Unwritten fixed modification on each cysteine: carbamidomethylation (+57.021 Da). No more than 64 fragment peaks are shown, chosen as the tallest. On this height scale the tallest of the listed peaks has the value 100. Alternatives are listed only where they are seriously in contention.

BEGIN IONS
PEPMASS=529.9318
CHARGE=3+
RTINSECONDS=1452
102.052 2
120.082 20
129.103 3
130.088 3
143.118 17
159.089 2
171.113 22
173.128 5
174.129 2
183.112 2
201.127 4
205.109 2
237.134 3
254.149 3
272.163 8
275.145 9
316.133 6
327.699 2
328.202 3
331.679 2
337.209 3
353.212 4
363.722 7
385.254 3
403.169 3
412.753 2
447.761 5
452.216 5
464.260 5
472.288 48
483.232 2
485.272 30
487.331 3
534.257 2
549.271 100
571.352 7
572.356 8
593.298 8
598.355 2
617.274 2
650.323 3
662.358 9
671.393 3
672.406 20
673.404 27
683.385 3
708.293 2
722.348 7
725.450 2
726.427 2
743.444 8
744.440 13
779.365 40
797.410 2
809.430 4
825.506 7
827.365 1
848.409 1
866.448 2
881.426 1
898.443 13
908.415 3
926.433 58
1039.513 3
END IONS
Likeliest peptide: VHVQEEGFIPAM[Oxidation]SK
Conf.: almost certain
Chemical formula: C70H110N18O22S
Precursor error: -1.7 ppm
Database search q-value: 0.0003
Protein's organism: Cucumis melo
Measured neutral mass: 1586.774 Da
Residues the ladder does not order: V1-H2, V3-Q4, A11-K14
Labelled peaks:
549.27	y5
926.43	b8
779.37	b7
485.27	y5-CH4SO
120.08	Imm-F
898.44	a8
662.36	y6
593.30	b5
722.35	b6
316.13	internal-PAM[Oxidation]
452.22	y4
464.26	b4
809.43	y7
237.13	b2
1039.51	b9
908.42	b8-H2O
130.09	y1-NH3
129.10	y1-H2O
598.36	y6-CH4SO
331.68	y6++
866.45	y8

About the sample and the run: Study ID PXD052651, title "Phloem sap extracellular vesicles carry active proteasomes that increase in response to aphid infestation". Origin (species): Cucumis melo var. momordica. Phloem sap EVs purified, processed by automated SP3 on carboxylate magnetic beads, trypsin digested; nanoLC C18 60 min gradient on TripleTOF 6600plus, data-dependent acquisition. Experimental condition: material: phloem sap extracellular vesicles. The sample was digested using trypsin. Spectra from TripleTOF 5600.